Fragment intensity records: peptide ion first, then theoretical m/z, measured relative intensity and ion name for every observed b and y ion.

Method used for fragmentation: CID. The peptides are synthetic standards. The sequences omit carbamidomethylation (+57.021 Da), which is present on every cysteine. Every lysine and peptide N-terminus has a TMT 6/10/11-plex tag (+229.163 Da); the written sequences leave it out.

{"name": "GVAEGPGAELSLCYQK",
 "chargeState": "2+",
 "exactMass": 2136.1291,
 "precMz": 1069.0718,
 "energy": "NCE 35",
 "productMz": [376.276,386.260,457.297,504.334,586.340,643.361,667.398,747.895,776.406,797.435,827.428,840.927,868.473,940.512,997.515,1027.544,1110.599,1140.628,1197.631,1269.671,1310.715,1340.708,1397.730,1470.746,1494.782,1551.804,1633.809,1680.846,1751.884,1761.868,1850.952],
 "i": [0.250,0.300,0.325,0.175,1.000,0.500,0.300,0.050,0.025,0.175,0.625,0.350,0.450,0.275,0.750,0.725,0.400,0.500,0.250,0.375,0.200,0.175,0.125,0.150,0.475,0.950,0.100,0.150,0.200,0.175,0.025],
 "label": ["y1","b2","b3","y2","b4","b5","y3","y11++","y12++","b7","y4","y13++","b8","y5","b9","y6","b10","y7","b11","y8","b12","y9","y10","b13","y11","y12","b14","y13","y14","b15","y15"]}

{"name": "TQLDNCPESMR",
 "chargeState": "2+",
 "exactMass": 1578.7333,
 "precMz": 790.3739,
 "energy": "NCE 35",
 "productMz": [331.218,393.191,459.276,572.361,619.287,687.387,779.317,801.430,893.360,961.461,1008.387,1121.471,1187.556,1249.530,1274.588,1405.629],
 "i": [0.070,0.130,0.120,0.090,0.130,1.000,0.060,0.080,0.950,0.250,0.130,0.100,0.180,0.100,0.040,0.060],
 "label": ["b1","y3","b2","b3","y5","b4","y6","b5","y7","b6","y8","y9","b8","y10","b9","b10"]}

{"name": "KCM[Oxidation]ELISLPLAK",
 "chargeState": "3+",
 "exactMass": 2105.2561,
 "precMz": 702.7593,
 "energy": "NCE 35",
 "productMz": [329.228,376.276,447.313,512.272,560.397,568.814,625.356,657.450,668.872,725.414,770.534,773.940,830.483,857.566,866.001,970.650,1083.734,1449.821],
 "i": [0.067,0.067,0.133,0.107,0.053,0.213,0.200,1.000,0.360,0.360,0.067,0.013,0.053,0.187,0.040,0.053,0.013,0.013],
 "label": ["y4++","y1","y2","b4++","y3","b5++","b6++","y4","b7++","b8++","y5","b9++","b10++","y6","b11++","y7","y8","b8"]}

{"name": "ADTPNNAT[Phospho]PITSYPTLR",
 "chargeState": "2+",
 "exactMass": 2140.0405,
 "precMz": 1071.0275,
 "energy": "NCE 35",
 "productMz": [301.207,389.251,416.234,475.769,486.303,517.282,524.295,614.335,614.802,649.367,650.321,707.342,728.378,736.399,764.364,812.890,837.446,842.421,863.414,913.458,920.927,950.531,1047.583,1094.472,1191.524,1228.597,1299.634,1304.609,1405.656,1413.677,1492.688,1527.720,1624.773,1655.752,1725.821,1752.804,1840.848,1853.852,1966.936],
 "i": [0.020,0.070,0.480,0.020,0.090,0.160,0.020,0.070,0.030,0.140,0.020,0.040,0.180,0.100,0.060,0.080,0.120,0.290,0.050,0.570,0.090,0.590,0.250,1.000,0.040,0.160,0.070,0.250,0.150,0.110,0.060,0.230,0.180,0.290,0.250,0.020,0.030,0.040,0.140],
 "label": ["b1","y3","b2","y8++","y4","b3","y9++","b4","y10++","y5","y11++","y12++","b5","y6","y13++","y14++","y7","b6","y15++","b7","y16++","y8","y9","b8","b9","y10","y11","b10","b11","y12","b12","y13","y14","b13","y15","b14","y16","b15","b16"]}

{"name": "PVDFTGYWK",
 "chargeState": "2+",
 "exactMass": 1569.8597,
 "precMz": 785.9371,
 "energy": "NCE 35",
 "productMz": [376.276,426.291,541.318,562.355,688.387,725.418,782.440,846.456,883.488,1009.519,1030.556,1145.583,1195.599,1244.651],
 "i": [0.150,0.110,1.000,0.170,0.110,0.060,0.010,0.050,0.140,0.120,0.830,0.160,0.100,0.030],
 "label": ["y1","b2","b3","y2","b4","y3","y4","b6","y5","b7","y6","y7","b8","y8"]}

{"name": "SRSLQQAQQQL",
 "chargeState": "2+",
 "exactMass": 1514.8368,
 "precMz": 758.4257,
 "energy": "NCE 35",
 "productMz": [260.160,388.219,465.272,473.303,500.790,516.278,564.820,587.315,628.849,673.419,692.878,715.373,801.478,843.432,929.537,1000.574,1128.632,1199.649,1256.691],
 "i": [0.020,0.010,0.040,0.030,0.040,0.010,0.150,0.020,0.430,0.060,1.000,0.030,0.120,0.010,0.110,0.110,0.160,0.010,0.090],
 "label": ["y2","y3","b6++","b2","b7++","y4","b8++","y5","b9++","b4","b10++","y6","b5","y7","b6","b7","b8","y10","b9"]}

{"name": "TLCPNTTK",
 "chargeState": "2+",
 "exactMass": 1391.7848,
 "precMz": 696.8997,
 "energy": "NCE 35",
 "productMz": [331.218,376.276,395.237,444.302,475.252,477.323,531.794,578.371,604.333,789.467,815.428,916.476,949.497,1017.524,1062.582],
 "i": [0.150,0.130,0.010,0.180,0.010,0.100,0.020,0.110,0.620,1.000,0.070,0.050,0.200,0.040,0.150],
 "label": ["b1","y1","y5++","b2","y6++","y2","y7++","y3","b3","y5","b5","b6","y6","b7","y7"]}

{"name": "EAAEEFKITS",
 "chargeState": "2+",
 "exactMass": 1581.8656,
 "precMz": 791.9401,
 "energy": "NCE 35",
 "productMz": [359.213,430.250,501.287,612.837,630.330,632.353,677.440,688.895,739.419,759.372,824.508,906.441,953.551,1082.593,1153.630,1224.667,1263.698],
 "i": [0.310,0.250,0.220,0.010,0.340,1.000,0.190,0.960,0.680,0.640,0.350,0.180,0.310,0.220,0.250,0.320,0.010],
 "label": ["b1","b2","b3","y9++","b4","b7++","y4","b8++","b9++","b5","y5","b6","y6","y7","y8","y9","b7"]}